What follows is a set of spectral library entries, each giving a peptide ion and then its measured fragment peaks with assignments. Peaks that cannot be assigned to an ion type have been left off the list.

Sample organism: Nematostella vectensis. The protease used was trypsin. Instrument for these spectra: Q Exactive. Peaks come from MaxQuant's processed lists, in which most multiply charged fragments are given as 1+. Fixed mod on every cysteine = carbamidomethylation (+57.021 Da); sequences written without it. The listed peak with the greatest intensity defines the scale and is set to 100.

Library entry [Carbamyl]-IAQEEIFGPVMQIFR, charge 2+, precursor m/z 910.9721
(129.102,22%) = a1
(157.097,16%) = b1
(175.120,15%) = y1
(200.103,16%) = int(AQ)
(215.139,2%) = int(EI-CO)
(228.135,14%) = b2
(241.082,4%) = int(EE-H2O)
(243.134,3%) = int(EI)
(258.109,14%) = int(QE)
(259.093,3%) = int(EE)
(322.189,9%) = y2
(329.145,20%) = int(AQE)
(354.166,3%) = int(EEI-H2O)
(356.193,10%) = b3
(372.178,5%) = int(EEI)
(387.152,14%) = int(QEE)
(435.272,5%) = y3
(456.231,2%) = int(PVMQ)
(458.188,27%) = int(AQEE)
(485.236,24%) = b4
(563.330,9%) = y4
(614.278,29%) = b5
(727.368,5%) = b6
(890.493,41%) = y7
(947.514,100%) = y8
(1094.579,95%) = y9
(1207.666,10%) = y10
(1336.711,27%) = y11
(1465.756,5%) = y12
Confidence: fairly high

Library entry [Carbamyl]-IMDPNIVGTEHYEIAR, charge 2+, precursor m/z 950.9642
(157.097,12%) = b1
(175.119,6%) = y1
(184.108,3%) = int(PN-CO)
(212.103,30%) = int(PN)
(246.156,4%) = y2
(288.138,3%) = b2
(325.187,23%) = int(PNI)
(327.131,5%) = int(DPN)
(359.240,5%) = y3
(403.164,5%) = b3
(424.254,7%) = int(PNIV)
(440.213,3%) = int(DPNI)
(458.170,4%) = int(MDPN)
(488.282,5%) = y4
(651.346,7%) = y5
(727.344,6%) = b6
(788.405,13%) = y6
(917.445,7%) = y7
(1018.493,9%) = y8
(1057.514,3%) = y9-H2O
(1075.516,72%) = y9
(1174.584,67%) = y10
(1287.670,15%) = y11
(1401.706,9%) = y12
(1481.742,8%) = y13-NH3
(1498.762,100%) = y13
(1744.819,6%) = y15
Confidence: fairly high